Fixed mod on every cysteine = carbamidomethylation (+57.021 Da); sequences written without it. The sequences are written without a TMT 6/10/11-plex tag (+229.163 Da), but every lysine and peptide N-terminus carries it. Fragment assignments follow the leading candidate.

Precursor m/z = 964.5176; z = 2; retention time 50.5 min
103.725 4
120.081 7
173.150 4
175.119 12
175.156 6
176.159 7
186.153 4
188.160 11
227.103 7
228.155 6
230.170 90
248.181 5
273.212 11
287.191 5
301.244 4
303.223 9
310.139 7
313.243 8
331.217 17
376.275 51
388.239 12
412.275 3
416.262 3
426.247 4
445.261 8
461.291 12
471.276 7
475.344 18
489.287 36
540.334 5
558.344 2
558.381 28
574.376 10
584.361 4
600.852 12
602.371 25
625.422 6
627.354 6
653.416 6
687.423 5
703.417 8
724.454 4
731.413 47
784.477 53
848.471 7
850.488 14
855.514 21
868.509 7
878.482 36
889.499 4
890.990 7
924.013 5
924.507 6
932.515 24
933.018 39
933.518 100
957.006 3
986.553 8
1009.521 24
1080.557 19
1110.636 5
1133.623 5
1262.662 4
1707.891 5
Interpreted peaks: y1 +K (376.275); y2 +V (475.344); y5 +PEM[Oxidation] (848.471); b1 +T (331.217); b2 +G (388.239); b3 +T (489.287); b4 +L (602.371); b5 +E (731.413); b6 +F (878.482); b7 +M (1009.521); b8 +A (1080.557); y3-64 (558.381); y4-64 (687.423); y5-64 (784.477); y6-64 (855.514); y7-64 (986.553); y8-64 (1133.623); y9-64 (1262.662); b3-18 (471.276); b4-18 (584.361); a1 (303.223); a3 (461.291); a4 (574.376); a5 (703.417); a6 (850.488); precursor-64^2+ (932.515); Imm-F (120.081); tag ion (230.170); precursor-64^2+ iso1 (933.018)
Candidate: TGTLEFMAPEM[Oxidation]VK [99%]
Monoisotopic mass: 1927.0201 Da; Explained intensity: 68%; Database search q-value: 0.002; Observed mass: 1927.021 Da; Residues whose order the peaks leave open: P9-M11

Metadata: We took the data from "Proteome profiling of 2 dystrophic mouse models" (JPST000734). Source organism: Mus musculus. Sample details: strain: C57BL/6 background; material: tibialis anterior muscle; health: mixed: healthy and Duchenne muscular dystrophy models; multiplexed genotypes: wild type, mdx, mdx52 (3 mice each); fraction: IEF fraction 50. Protease: trypsin. How were the spectra acquired? On Q Exactive, using HCD.